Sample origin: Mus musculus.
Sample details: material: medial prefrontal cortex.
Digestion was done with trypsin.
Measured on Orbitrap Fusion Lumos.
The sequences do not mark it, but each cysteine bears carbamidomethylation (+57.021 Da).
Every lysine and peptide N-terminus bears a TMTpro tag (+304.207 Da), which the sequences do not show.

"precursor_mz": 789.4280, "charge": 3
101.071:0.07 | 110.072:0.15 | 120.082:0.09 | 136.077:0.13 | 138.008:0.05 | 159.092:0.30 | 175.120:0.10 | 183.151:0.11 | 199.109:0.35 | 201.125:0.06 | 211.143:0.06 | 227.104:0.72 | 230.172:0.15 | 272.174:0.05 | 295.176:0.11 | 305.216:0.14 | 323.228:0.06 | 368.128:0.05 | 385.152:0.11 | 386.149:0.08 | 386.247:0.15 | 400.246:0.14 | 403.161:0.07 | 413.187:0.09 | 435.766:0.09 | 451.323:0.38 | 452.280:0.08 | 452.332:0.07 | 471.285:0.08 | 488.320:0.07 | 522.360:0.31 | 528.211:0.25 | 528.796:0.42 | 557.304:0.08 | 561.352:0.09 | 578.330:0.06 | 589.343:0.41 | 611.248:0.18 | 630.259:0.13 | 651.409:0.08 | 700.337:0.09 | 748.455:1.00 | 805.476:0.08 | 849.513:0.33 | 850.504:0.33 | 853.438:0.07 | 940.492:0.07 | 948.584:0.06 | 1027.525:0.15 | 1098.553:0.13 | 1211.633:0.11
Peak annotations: y1 = 175.120, y4 = 488.320, y7 = 853.438, y8 = 940.492, y9 = 1027.525, y10 = 1098.553, y11 = 1211.633, b1 = 452.280, b2 = 589.343, b2(2+) = 295.176, b4(2+) = 400.246, b5(2+) = 435.766, b6(2+) = 471.285, b7(2+) = 528.796, b8(2+) = 578.330, a2 = 561.352, H immonium = 110.072, F immonium = 120.082, Y immonium = 136.077, intact tag = 305.216
Sequence: FHPLAADVLASSSYDLTVR
Certainty: near certain, 99%
Modified residues: only the fixed ones
Molecular formula: C101[13C]7H169N25[15N]2O32
Monoisotopic mass: 2365.2603 Da
Mass error: +0.8 ppm
Explained intensity: 31%
Bonds covered: 13 of 18
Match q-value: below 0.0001
Source protein: Coronin-7 (Coro7, Q9D2V7)
Residues: 599-617
Protein's organism: Mus musculus
Order not shown by the fragments: P3-L4, S13-D15, L16-V18